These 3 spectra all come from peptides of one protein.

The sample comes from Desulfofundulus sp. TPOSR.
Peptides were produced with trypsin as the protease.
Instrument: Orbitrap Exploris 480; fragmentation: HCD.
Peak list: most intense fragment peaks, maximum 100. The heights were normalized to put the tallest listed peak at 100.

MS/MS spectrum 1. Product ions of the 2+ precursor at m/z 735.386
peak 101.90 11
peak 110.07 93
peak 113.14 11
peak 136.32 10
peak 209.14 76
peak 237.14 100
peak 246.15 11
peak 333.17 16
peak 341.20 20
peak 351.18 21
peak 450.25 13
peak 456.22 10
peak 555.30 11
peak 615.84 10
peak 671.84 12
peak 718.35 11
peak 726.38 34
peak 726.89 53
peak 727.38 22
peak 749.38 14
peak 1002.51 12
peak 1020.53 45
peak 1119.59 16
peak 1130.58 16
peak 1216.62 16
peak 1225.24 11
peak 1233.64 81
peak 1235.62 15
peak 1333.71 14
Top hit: HVNVGTIGHVDHGK
Assignment confidence: 0.99
Other possibilities: none
Peak annotations:
* 237.14 = b2
* 110.07 = immonium H
* 1233.64 = y12
* 209.14 = a2
* 726.89 = prec-NH3^2
* 1020.53 = y10
* 726.38 = prec-H2O^2
* 351.18 = b3
* 341.20 = y3
* 1216.62 = y12-NH3
* 1119.59 = y11
* 333.17 = b3-H2O
* 749.38 = y7
* 450.25 = b4
* 1002.51 = y10-H2O
* 555.30 = y5
* 456.22 = y4

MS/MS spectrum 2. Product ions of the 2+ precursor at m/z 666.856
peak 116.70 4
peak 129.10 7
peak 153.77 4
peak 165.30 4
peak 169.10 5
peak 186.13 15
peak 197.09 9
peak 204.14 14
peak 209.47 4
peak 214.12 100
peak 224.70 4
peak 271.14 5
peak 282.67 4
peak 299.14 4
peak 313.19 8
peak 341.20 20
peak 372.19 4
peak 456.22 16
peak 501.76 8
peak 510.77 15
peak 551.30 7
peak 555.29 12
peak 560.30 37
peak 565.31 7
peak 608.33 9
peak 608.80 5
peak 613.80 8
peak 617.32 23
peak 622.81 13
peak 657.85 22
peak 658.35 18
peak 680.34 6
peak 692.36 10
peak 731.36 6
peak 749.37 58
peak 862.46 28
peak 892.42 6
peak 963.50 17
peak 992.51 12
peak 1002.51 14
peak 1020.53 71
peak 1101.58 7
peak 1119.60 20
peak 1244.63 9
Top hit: VNVGTIGHVDHGK
Assignment confidence: 0.99
Other possibilities: none
Peak annotations:
* 214.12 = b2
* 1020.53 = y10
* 749.37 = y7
* 560.30 = y11^2
* 862.46 = y8
* 617.32 = y12^2
* 657.85 = prec-H2O^2
* 1119.60 = y11
* 341.20 = y3
* 658.35 = prec-NH3^2
* 963.50 = y9
* 456.22 = y4
* 510.77 = y10^2
* 186.13 = a2
* 204.14 = y2
* 1002.51 = y10-H2O
* 992.51 = b10
* 555.29 = y5
* 692.36 = y6
* 197.09 = b2-NH3
* 313.19 = b3
* 501.76 = y10-H2O^2
* 1101.58 = y11-H2O
* 129.10 = y1-H2O
* 551.30 = y11-H2O^2
* 731.36 = y7-H2O
* 608.80 = y12-NH3^2
* 372.19 = internal NVGT

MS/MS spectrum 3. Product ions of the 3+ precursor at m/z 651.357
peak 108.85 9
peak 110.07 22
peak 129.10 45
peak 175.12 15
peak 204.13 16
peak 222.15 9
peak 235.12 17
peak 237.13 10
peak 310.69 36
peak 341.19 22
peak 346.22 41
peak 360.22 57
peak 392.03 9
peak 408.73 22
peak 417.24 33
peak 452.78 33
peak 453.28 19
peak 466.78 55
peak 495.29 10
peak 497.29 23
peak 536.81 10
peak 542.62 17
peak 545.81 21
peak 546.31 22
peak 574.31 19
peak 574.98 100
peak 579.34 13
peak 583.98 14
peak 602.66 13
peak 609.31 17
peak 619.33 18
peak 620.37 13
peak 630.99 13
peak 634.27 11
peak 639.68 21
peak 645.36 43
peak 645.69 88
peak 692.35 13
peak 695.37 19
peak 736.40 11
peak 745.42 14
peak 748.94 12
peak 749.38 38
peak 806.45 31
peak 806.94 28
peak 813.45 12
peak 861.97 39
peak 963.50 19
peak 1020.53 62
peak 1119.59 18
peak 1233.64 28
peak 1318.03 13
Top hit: RTKPHVNVGTIGHVDHGK
Assignment confidence: 0.99
Other possibilities: none
Peak annotations:
* 645.69 = prec-NH3^3
* 1020.53 = y10
* 360.22 = b6^2
* 466.78 = b8^2
* 129.10 = y1-H2O
* 645.36 = prec-H2O^3
* 749.38 = y7
* 310.69 = b5^2
* 417.24 = b7^2
* 806.45 = b15^2
* 1233.64 = y12
* 110.07 = immonium H
* 546.31 = b10^2 M+1
* 341.19 = y3
* 408.73 = b7-NH3^2
* 545.81 = b10^2
* 963.50 = y9
* 1119.59 = y11
* 235.12 = internal PH
* 204.13 = y2
* 620.37 = b5
* 692.35 = y6
* 748.94 = b14^2
* 495.29 = b9^2
* 536.81 = b10-H2O^2

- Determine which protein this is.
  Elongation factor Tu (tuf, A0A1M6M036, Desulfofundulus thermosubterraneus).

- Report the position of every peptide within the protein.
  RTKPHVNVGTIGHVDHGK (8-25), HVNVGTIGHVDHGK (12-25), VNVGTIGHVDHGK (13-25).

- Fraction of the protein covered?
  18/400 residues (4%).